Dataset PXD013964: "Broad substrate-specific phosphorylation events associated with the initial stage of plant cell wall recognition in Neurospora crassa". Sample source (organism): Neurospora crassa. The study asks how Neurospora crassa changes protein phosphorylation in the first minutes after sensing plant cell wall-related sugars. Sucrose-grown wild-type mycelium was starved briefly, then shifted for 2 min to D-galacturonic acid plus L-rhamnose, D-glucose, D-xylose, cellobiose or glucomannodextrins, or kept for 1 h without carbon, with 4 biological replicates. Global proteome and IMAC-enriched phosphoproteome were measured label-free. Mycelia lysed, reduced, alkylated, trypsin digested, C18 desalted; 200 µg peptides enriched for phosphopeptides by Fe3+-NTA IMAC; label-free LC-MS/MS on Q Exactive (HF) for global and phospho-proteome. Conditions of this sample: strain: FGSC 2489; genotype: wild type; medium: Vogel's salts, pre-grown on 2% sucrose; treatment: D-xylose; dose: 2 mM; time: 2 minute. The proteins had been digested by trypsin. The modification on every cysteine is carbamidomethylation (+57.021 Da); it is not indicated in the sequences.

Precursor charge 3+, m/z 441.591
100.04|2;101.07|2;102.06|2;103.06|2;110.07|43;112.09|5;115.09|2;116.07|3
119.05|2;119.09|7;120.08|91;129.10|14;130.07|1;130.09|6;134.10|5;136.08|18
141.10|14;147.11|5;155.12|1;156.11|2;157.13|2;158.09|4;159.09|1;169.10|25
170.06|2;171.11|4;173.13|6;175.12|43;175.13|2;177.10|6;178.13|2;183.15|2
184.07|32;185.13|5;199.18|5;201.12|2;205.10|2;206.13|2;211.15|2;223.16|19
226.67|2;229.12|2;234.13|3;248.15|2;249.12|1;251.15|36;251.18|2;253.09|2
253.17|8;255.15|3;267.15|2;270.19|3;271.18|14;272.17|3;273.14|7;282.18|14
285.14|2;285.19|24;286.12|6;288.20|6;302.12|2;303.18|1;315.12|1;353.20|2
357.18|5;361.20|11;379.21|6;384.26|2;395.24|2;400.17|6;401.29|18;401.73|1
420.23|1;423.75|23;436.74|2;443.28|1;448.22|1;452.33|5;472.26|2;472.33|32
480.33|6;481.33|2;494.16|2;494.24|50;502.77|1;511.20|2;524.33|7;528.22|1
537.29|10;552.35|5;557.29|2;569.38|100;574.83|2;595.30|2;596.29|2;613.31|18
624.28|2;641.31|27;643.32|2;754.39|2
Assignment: HLQDFLPALLR
How sure: 99%
Lower-ranked matches: nothing close
Calculated monoisotopic mass: 1321.7507 Da
Bonds covered: 9 of 10
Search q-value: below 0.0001
Residues the ladder does not order: H1-L2
Annotation: [(569.38, "y5"), (120.08, "immonium F"), (494.24, "b4"), (110.07, "immonium H"), (175.12, "y1"), (251.15, "b2"), (472.33, "y4"), (641.31, "b5"), (169.10, "int. PA"), (285.19, "y5++"), (223.16, "a2"), (401.29, "y3"), (613.31, "a5"), (282.18, "int. LPA"), (271.18, "y2-NH3"), (141.10, "int. PA-CO"), (361.20, "b3-H2O"), (288.20, "y2"), (379.21, "b3"), (185.13, "int. AL"), (357.18, "int. LQD"), (112.09, "immonium R-NH3"), (552.35, "y5-NH3"), (158.09, "y1-NH3"), (270.19, "y2-H2O"), (211.15, "int. LP"), (157.13, "int. AL-CO"), (183.15, "int. LP-CO"), (384.26, "y3-NH3"), (624.28, "b5-NH3"), (101.07, "immonium Q"), (754.39, "b6"), (574.83, "b10++")]